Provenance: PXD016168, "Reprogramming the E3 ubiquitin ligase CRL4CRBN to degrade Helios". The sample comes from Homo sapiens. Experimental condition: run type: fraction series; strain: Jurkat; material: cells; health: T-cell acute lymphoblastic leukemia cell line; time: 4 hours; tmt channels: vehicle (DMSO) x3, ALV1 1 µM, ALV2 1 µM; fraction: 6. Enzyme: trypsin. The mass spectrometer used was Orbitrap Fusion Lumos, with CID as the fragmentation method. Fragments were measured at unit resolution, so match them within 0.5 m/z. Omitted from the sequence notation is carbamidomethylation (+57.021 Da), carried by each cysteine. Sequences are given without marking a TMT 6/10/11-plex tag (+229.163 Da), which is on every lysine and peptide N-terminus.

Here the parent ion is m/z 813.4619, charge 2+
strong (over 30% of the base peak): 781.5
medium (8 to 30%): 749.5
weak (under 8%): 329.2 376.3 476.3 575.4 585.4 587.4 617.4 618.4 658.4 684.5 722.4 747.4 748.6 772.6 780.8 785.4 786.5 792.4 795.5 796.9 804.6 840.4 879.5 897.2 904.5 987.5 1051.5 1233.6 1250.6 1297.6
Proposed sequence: VFVM(ox)PNGM(ox)LK, probability 0.90
Theoretical neutral mass: 1624.9087 Da
Bonds covered: 5 of 9
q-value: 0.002
Organism: Homo sapiens
Observed mass: 1624.909 Da
Assignments: 904.5 y6, 722.4 b4, 575.4 b3, 804.6 p-H2O 2+, 376.3 y1, 1233.6 b9-NH3, 476.3 b2, 329.2 b1